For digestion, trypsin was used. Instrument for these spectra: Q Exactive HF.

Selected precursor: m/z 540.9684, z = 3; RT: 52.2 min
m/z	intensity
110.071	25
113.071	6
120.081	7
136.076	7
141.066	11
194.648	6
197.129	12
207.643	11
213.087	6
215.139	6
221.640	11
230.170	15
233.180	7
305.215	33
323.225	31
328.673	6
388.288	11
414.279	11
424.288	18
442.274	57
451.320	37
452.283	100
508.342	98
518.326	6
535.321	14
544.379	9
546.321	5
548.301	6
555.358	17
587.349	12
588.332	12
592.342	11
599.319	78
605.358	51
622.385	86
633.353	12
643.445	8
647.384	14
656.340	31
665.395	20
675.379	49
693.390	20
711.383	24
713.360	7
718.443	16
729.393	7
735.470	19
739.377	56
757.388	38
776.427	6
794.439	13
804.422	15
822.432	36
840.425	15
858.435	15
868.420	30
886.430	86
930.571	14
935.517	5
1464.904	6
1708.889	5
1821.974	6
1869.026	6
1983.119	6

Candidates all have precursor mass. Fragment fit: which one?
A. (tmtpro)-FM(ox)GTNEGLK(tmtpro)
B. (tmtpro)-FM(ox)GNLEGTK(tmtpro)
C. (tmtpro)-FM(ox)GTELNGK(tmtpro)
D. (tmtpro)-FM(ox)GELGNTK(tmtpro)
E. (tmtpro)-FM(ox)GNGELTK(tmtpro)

C; (tmtpro)-FM(ox)GTELNGK(tmtpro). Count of matched b and y ions: 5 for A, 4 for B, 9 for C, 4 for D and 4 for E.

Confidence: 99%
Assigned peaks: 120.08 is immonium F | 305.22 is whole tag | 424.29 is a1+ | 451.32 is y1+ | 452.28 is b1+ | 508.34 is y2+ | 535.32 is b2-CH4SO+ | 592.34 is b3-CH4SO+ | 599.32 is b2+ | 605.36 is y3-NH3+ | 622.39 is y3+ | 656.34 is b3+ | 693.39 is b4-CH4SO+ | 718.44 is y4-NH3+ | 729.39 is a4+ | 735.47 is y4+ | 739.38 is b4-H2O+ | 757.39 is b4+ | 822.43 is b5-CH4SO+ | 858.44 is a5+ | 868.42 is b5-H2O+ | 886.43 is b5+ | 935.52 is b6-CH4SO+